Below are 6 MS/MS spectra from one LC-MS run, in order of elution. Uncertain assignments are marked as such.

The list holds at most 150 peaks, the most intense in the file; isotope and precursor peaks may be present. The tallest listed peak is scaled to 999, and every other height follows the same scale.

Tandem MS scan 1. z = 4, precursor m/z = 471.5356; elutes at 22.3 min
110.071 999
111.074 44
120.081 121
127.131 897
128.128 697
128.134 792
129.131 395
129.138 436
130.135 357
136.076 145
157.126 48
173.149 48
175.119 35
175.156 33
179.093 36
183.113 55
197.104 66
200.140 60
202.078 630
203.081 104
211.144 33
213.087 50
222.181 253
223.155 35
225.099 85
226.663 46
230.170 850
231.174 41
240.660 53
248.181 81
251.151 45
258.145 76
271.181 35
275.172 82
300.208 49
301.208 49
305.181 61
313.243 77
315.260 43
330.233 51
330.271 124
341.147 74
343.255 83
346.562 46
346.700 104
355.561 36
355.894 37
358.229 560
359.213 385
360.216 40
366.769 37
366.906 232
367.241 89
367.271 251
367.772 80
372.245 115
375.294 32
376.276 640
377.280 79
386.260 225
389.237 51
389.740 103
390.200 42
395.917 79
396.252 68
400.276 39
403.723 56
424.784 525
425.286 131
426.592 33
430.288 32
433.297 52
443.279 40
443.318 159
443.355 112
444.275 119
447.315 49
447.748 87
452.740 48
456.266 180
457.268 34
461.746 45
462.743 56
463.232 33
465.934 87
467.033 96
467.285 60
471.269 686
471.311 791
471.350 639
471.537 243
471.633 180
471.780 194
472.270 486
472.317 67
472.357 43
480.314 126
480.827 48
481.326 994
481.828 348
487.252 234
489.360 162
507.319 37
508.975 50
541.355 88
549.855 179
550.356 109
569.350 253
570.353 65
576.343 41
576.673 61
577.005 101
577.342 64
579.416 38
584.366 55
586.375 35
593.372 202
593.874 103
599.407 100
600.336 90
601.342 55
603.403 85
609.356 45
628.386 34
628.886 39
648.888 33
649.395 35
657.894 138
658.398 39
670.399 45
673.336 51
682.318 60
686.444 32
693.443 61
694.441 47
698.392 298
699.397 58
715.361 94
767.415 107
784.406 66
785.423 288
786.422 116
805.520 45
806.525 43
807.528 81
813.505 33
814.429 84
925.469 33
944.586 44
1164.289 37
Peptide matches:
  [TMT6plex]-EPLESHIDK[TMT6plex]K[TMT6plex]: 99%
Fragment ions: 110.07 H immonium | 111.07 H immonium 13C | 127.13 reporter | 128.13 reporter | 128.13 reporter | 129.13 reporter | 129.14 reporter | 130.14 reporter | 197.10 internal SH-CO | 211.14 internal PL | 223.16 internal HI-CO | 225.10 internal SH | 230.17 tag ion | 231.17 tag ion 13C | 251.15 internal HI | 359.21 b1 | 360.22 b1 13C | 366.91 y5+++ | 367.24 y5+++ 13C | 367.27 y2++ | 367.77 y2++ 13C | 376.28 y1 | 377.28 y1 13C | 395.92 y6+++ | 396.25 y6+++ 13C | 424.78 y3++ | 425.29 y3++ 13C | 452.74 b6-H2O++ | 456.27 b2 | 457.27 b2 13C | 461.75 b6++ | 467.03 precursor-H2O++++ | 467.29 precursor-H2O++++ 13C | 471.54 precursor++++ | 481.33 y4++ | 481.83 y4++ 13C | 508.98 y9+++ | 541.36 a3 | 549.86 y5++ | 550.36 y5++ 13C | 569.35 b3 | 570.35 b3 13C | 584.37 y6-H2O++ | 586.38 internal IDK[TMT6plex] | 593.37 y6++ | 593.87 y6++ 13C | 648.89 y7-H2O++ | 649.40 y7-H2O++ 13C | 657.89 y7++ | 658.40 y7++ 13C | 670.40 a4 | 698.39 b4 | 699.40 b4 13C | 767.42 b5-H2O | 785.42 b5 | 786.42 b5 13C

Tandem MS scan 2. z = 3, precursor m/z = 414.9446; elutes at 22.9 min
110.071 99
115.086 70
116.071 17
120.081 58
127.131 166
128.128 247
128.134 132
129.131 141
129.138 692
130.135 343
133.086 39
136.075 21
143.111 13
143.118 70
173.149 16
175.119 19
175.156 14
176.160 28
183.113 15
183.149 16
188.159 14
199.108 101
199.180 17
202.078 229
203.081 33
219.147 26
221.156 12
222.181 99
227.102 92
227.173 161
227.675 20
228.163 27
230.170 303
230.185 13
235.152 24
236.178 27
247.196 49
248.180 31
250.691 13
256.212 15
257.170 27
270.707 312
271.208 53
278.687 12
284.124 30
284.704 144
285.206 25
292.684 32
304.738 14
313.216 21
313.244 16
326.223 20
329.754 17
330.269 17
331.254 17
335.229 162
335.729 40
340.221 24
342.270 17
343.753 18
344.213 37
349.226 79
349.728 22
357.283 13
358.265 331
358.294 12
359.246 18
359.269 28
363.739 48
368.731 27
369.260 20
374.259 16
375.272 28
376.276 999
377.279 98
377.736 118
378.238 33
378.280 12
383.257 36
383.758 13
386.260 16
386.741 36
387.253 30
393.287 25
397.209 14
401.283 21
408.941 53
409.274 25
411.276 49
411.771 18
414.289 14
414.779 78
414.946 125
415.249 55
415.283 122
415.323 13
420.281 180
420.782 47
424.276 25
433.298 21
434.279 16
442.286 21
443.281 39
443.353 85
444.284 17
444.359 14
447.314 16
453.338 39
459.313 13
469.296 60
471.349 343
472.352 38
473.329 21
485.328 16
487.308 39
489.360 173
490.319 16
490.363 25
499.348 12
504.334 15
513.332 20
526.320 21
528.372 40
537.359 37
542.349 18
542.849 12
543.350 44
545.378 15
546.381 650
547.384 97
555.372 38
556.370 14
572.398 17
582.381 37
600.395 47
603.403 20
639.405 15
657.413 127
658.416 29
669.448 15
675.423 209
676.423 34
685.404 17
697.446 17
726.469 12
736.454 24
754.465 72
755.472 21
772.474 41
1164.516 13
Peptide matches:
  [TMT6plex]-KLPEGIK[TMT6plex]: 70%
  K[TMT6plex]LPEGIK[TMT6plex]: 15%
Fragment ions (first sequence): 127.13 reporter | 128.13 reporter | 128.13 reporter | 129.13 reporter | 129.14 reporter | 130.14 reporter | 199.11 internal PE-CO | 227.10 internal PE | 227.17 b2-H2O++ | 227.68 b2-H2O++ 13C | 230.17 tag ion | 236.18 b2++ | 284.12 internal PEG | 284.70 b3++ | 285.21 b3++ 13C | 330.27 a1 | 340.22 b4-H2O++ | 349.23 b4++ | 349.73 b4++ 13C | 358.27 b1 | 359.25 y1-NH3 | 359.27 b1 13C | 368.73 b5-H2O++ | 376.28 y1 | 377.28 y1 13C | 377.74 b5++ | 378.24 b5++ 13C | 378.28 y1 13C2 | 386.74 y5++ | 397.21 internal LPEG | 408.94 precursor-H2O+++ | 409.27 precursor-H2O+++ 13C | 414.95 precursor+++ | 415.28 precursor+++ 13C | 434.28 b6++ | 443.28 y6++ | 443.35 a2 | 444.36 a2 13C | 453.34 b2-H2O | 471.35 b2 | 472.35 b2 13C | 489.36 y2 | 490.36 y2 13C | 528.37 y3-H2O | 546.38 y3 | 547.38 y3 13C | 657.41 y4-H2O | 658.42 y4-H2O 13C | 669.45 a4 | 675.42 y4 | 676.42 y4 13C | 697.45 b4 | 726.47 a5 | 736.45 b5-H2O | 754.47 b5 | 755.47 b5 13C | 772.47 y5

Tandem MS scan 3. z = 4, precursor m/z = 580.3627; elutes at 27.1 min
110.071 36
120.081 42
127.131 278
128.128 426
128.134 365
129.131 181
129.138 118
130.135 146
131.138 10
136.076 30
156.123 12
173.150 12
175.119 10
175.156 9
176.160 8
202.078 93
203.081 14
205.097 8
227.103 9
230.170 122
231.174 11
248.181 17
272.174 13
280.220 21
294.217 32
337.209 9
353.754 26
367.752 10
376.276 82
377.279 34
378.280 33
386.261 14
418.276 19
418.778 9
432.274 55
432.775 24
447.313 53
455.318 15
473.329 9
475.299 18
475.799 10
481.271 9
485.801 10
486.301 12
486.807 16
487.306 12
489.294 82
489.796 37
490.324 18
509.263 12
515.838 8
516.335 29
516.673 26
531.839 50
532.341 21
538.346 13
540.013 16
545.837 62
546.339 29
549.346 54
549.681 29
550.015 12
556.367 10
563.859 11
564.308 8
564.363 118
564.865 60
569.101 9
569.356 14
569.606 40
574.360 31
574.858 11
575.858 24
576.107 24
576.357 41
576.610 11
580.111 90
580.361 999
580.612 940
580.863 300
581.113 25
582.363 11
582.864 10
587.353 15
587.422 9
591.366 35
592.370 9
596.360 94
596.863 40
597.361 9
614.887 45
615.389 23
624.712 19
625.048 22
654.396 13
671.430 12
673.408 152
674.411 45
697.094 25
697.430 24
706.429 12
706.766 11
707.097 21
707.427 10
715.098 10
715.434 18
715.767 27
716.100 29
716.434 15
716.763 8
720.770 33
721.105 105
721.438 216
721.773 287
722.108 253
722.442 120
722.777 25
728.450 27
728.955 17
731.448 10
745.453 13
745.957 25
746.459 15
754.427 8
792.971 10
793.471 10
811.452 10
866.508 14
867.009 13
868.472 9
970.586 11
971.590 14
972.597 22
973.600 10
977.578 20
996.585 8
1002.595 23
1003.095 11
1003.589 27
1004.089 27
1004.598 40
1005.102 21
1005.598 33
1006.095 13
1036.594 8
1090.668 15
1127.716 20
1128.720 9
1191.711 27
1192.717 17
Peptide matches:
  [TMT6plex]-K[TMT6plex]FENITPK[TMT6plex]PEAK[TMT6plex]: 99%
Fragment ions: 120.08 F immonium | 127.13 reporter | 128.13 reporter | 128.13 reporter | 129.13 reporter | 129.14 reporter | 130.14 reporter | 131.14 reporter | 227.10 internal PE | 230.17 tag ion | 231.17 tag ion 13C | 294.22 b1++ | 337.21 y4++ | 367.75 b2++ | 376.28 y1 | 377.28 y1 13C | 432.27 b3++ | 432.78 b3++ 13C | 447.31 y2 | 455.32 internal PK[TMT6plex] | 489.29 b4++ | 489.80 b4++ 13C | 515.84 y5++ | 545.84 b5++ | 546.34 b5++ 13C | 549.35 b8+++ | 549.68 b8+++ 13C | 550.02 b8+++ 13C2 | 556.37 internal TPK[TMT6plex] | 564.36 y6++ | 564.87 y6++ 13C | 575.86 precursor-H2O++++ | 576.11 precursor-NH3++++ | 576.36 y3 | 580.36 precursor++++ | 580.61 precursor++++ 13C | 580.86 precursor++++ 13C2 | 581.11 precursor++++ 13C3 | 587.35 b6-H2O++ | 587.42 b1 | 596.36 b6++ | 596.86 b6++ 13C | 597.36 b6++ 13C2 | 614.89 y7++ | 615.39 y7++ 13C | 624.71 b10+++ | 625.05 b10+++ 13C | 671.43 y8++ | 673.41 y4 | 674.41 y4 13C | 728.45 y9++ | 728.96 y9++ 13C | 792.97 y10++ | 793.47 y10++ 13C | 866.51 y11++ | 867.01 y11++ 13C | 977.58 b4 | 1090.67 b5 | 1127.72 y6 | 1128.72 y6 13C | 1191.71 b6 | 1192.72 b6 13C

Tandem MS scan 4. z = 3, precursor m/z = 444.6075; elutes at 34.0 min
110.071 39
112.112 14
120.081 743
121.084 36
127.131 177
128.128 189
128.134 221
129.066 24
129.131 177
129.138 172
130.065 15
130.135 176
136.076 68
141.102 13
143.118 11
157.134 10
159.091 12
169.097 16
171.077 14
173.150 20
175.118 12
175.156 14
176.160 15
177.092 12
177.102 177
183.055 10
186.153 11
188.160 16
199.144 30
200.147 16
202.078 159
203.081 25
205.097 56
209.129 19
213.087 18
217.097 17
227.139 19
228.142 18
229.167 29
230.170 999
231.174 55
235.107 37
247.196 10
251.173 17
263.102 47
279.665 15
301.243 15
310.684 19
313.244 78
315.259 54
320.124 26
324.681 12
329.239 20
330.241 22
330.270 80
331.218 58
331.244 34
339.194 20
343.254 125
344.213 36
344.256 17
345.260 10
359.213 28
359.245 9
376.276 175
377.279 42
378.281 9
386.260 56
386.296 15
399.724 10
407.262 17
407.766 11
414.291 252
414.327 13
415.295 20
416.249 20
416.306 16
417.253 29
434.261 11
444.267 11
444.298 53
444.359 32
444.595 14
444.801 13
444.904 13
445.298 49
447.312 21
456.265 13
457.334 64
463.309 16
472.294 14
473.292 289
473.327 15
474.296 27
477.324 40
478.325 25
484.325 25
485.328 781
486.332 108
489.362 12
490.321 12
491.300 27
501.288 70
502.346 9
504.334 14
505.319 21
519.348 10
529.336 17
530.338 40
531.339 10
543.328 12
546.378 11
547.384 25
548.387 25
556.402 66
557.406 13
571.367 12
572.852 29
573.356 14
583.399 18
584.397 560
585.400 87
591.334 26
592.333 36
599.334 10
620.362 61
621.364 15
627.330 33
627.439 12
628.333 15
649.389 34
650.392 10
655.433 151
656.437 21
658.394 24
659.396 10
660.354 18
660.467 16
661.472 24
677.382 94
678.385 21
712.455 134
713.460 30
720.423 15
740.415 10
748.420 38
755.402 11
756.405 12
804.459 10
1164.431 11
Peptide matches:
  [TMT6plex]-IAAVAGFD[Dehydrated]K[TMT6plex]: 90%
Fragment ions: 120.08 F immonium | 121.08 F immonium 13C | 127.13 reporter | 128.13 reporter | 128.13 reporter | 129.07 internal AG | 129.13 reporter | 129.14 reporter | 130.14 reporter | 177.10 internal GF-CO | 205.10 internal GF | 230.17 tag ion | 231.17 tag ion 13C | 310.68 y3++ | 315.26 a1 | 339.19 y4++ | 343.25 b1 | 344.26 b1 13C | 376.28 y1 | 377.28 y1 13C | 378.28 y1 13C2 | 386.30 a2 | 414.29 b2 | 415.30 b2 13C | 456.27 y2-NH3 | 457.33 a3 | 473.29 y2 | 474.30 y2 13C | 485.33 b3 | 486.33 b3 13C | 556.40 a4 | 557.41 a4 13C | 584.40 b4 | 585.40 b4 13C | 620.36 y3 | 621.36 y3 13C | 627.44 a5 | 655.43 b5 | 656.44 b5 13C | 660.35 y4-NH3 | 677.38 y4 | 678.39 y4 13C | 712.46 b6 | 713.46 b6 13C | 748.42 y5

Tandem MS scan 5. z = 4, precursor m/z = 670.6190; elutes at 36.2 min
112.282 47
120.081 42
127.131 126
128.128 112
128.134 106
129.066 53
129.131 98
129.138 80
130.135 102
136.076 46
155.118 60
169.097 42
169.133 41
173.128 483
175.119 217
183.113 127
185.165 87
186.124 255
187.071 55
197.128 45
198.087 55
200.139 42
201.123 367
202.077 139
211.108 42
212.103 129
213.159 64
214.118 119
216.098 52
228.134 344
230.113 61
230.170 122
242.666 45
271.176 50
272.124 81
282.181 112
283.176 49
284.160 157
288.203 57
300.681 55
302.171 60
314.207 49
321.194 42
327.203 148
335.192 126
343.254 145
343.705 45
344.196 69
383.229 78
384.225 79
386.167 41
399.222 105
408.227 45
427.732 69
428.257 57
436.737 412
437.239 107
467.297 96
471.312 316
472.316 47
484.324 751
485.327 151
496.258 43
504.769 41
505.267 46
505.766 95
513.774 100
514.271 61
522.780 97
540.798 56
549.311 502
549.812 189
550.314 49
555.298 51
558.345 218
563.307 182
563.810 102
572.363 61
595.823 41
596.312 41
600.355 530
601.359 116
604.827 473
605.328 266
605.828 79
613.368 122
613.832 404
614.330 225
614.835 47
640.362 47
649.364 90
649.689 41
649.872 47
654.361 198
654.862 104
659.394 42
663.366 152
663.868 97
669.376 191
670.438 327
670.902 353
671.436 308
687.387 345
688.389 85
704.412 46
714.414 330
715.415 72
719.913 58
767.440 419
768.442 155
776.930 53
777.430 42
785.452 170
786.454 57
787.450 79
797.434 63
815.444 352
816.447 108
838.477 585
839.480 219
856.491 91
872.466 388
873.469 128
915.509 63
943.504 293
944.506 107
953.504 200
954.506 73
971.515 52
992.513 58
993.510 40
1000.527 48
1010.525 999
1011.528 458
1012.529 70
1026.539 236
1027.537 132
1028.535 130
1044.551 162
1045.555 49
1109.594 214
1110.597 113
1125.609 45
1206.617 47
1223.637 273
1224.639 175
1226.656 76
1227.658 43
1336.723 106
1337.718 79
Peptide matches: unassigned

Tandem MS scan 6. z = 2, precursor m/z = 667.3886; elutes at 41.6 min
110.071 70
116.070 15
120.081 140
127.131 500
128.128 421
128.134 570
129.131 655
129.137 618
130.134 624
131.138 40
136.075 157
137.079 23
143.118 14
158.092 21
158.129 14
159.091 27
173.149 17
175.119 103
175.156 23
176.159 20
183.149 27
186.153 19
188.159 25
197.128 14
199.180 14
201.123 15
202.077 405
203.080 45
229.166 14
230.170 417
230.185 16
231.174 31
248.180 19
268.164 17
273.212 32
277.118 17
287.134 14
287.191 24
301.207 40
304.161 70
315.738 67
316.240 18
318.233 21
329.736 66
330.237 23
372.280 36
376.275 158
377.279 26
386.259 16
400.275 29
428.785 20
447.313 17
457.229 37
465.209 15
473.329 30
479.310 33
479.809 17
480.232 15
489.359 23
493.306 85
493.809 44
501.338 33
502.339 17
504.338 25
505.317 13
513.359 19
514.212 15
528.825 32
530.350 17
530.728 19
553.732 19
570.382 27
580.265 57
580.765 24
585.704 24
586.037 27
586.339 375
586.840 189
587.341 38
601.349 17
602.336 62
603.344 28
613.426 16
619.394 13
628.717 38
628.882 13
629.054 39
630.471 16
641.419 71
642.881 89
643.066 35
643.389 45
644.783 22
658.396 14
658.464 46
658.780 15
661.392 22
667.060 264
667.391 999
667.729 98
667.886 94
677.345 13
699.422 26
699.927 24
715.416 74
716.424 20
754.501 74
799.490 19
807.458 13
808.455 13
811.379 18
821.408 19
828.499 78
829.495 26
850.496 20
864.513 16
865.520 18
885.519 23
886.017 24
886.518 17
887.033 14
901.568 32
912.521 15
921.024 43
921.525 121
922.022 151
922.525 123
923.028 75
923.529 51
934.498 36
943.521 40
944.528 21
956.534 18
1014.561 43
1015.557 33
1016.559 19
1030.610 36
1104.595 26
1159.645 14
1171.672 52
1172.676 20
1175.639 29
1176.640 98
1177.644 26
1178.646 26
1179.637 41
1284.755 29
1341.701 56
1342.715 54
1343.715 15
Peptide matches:
  [TMT6plex]-GIIGALFEER: 95%
Fragment ions: 120.08 F immonium | 127.13 reporter | 128.13 reporter | 128.13 reporter | 129.13 reporter | 129.14 reporter | 130.13 reporter | 131.14 reporter | 158.09 y1-NH3 | 175.12 y1 | 230.17 tag ion | 231.17 tag ion 13C | 287.13 y2-NH3 | 287.19 b1 | 304.16 y2 | 372.28 a2 | 400.28 b2 | 513.36 b3 | 570.38 b4 | 613.43 a5 | 641.42 b5 | 667.39 precursor++ | 667.89 precursor++ 13C | 754.50 b6 | 821.41 y7 | 901.57 b7 | 934.50 y8 | 1030.61 b8 | 1159.65 b9

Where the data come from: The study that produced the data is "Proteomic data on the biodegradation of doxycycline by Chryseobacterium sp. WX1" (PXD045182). Taxon: Chryseobacterium sp. P567. A doxycycline-degrading bacterium, Chryseobacterium sp. WX1, was studied to understand the molecular basis of doxycycline degradation. Cells were grown in triplicate in degradation medium with or without doxycycline (50 mg/L) for 24 h, and proteomes were compared by TMT-labelled quantitative proteomics, with the pooled TMT sample fractionated into 14 runs. Recorded for this sample: strain: WX1; material: cells; time: 24 h; medium: doxycycline degradation medium. The proteins had been digested by trypsin. Instrument and fragmentation method: Orbitrap Exploris 480, HCD.